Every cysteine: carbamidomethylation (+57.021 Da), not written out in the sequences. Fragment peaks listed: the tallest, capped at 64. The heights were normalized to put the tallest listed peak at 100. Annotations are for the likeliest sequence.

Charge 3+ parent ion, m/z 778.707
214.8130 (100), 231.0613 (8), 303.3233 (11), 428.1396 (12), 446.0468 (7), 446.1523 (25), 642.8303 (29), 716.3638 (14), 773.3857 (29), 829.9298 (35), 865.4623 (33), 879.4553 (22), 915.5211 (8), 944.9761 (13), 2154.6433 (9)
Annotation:
y8 865.46
y12^2 642.83
y13^2 716.36
y14^2 773.39
y15^2 829.93
y16^2 879.46
y17^2 944.98
b2 231.06
b4 446.15
b4-H2O 428.14
Peptide matches: {"DDNTMVINFGPQHPSAHGQLR": 0.90}
Elemental formula: C99H152N32O32S; Matched intensity: 62%; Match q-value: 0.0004; Observed mass: 2333.099 Da; Order not fixed by the main ion series: N3-T4, G10-H13, P14-R21

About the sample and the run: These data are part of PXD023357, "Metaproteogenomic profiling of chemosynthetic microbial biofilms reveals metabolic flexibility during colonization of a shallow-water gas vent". Digest: trypsin.